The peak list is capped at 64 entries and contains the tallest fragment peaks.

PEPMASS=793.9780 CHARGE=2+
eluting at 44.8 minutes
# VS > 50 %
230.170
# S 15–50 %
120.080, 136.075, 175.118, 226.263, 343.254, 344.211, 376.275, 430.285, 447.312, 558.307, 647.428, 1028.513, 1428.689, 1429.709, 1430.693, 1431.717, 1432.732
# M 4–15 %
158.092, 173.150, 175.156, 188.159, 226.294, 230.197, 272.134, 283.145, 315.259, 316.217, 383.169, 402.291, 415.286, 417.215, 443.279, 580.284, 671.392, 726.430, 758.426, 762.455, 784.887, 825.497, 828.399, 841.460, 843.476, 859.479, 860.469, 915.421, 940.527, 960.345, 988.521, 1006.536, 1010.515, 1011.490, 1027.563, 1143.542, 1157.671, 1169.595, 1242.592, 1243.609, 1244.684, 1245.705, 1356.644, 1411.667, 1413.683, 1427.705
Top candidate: [+229.1629]-LSPQAVN[+0.9840]SIAK[+229.1629], probability 0.99
Elemental formula: C65[13C]8H125N15[15N]2O21 | Calculated monoisotopic mass: 1585.9445 Da | Precursor error: -1.9 ppm | Cleavages seen: 8 of 10 | Protein: Sorcin (SRI, P30626) | Location: 136-146 | Taxon: Homo sapiens | Measured neutral mass: 1585.941 Da
Assignments: 230.17 [cleaved tag] | 315.26 [a1] | 343.25 [b1] | 376.28 [y1] | 402.29 [a2] | 430.29 [b2] | 447.31 [y2] | 647.43 [y4] | 726.43 [b5] | 762.46 [y5] | 825.50 [b6] | 940.53 [b7] | 1027.56 [b8] | 1157.67 [y9]

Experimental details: The sample was prepared from Homo sapiens. The sample: strain: SaOS-2; material: osteosarcoma cells; tmt mix: MST4 overexpression and empty vector control, three replicates each. The peptides result from digestion with trypsin. Instrument: Orbitrap Fusion, HCD.